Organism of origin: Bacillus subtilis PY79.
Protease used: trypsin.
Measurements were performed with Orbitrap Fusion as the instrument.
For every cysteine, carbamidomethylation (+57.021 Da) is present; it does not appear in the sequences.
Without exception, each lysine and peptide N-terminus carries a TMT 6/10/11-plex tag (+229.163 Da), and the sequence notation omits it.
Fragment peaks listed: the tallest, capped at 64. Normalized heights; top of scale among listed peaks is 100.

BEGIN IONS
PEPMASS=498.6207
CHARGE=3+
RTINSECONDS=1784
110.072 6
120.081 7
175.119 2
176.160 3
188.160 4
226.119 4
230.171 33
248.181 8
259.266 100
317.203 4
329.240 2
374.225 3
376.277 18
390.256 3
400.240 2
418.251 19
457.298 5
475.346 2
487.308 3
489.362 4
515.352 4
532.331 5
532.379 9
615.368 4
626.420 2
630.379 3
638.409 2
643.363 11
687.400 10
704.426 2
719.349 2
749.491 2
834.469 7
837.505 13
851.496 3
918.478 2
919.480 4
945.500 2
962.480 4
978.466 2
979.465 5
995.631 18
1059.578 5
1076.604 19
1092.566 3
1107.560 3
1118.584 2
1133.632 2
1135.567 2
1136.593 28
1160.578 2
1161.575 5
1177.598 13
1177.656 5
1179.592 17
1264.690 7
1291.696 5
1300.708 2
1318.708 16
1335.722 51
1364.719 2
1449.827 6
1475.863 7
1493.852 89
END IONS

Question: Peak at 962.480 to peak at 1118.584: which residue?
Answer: A residue mass of 156.101, that of arginine (R), matches the observed gap of 156.104.

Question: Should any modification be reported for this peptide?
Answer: No, nothing to report.

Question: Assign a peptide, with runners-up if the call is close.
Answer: STPQFGDRK
Confidence: 99%

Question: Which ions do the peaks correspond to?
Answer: 376.277 [y1] | 532.379 [y2] | 704.426 [y4] | 851.496 [y5] | 1076.604 [y7] | 1177.656 [y8] | 317.203 [b1] | 418.251 [b2] | 643.363 [b4] | 962.480 [b7] | 1118.584 [b8] | 515.352 [y2-17] | 630.379 [y3-17] | 687.400 [y4-17] | 834.469 [y5-17] | 1059.578 [y7-17] | 400.240 [b2-18] | 390.256 [a2] | 487.308 [a3] | 615.368 [a4] | 1493.852 [parent] | 120.081 [imm F] | 230.171 [intact tag]

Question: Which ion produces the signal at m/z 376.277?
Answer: The m/z 376.277 peak is y1, meaning the last residue (K), charge 1+.

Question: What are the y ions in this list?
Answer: y1, y2, y4, y5, y7 and y8.

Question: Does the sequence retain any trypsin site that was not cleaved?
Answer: 1, C-terminal to R8.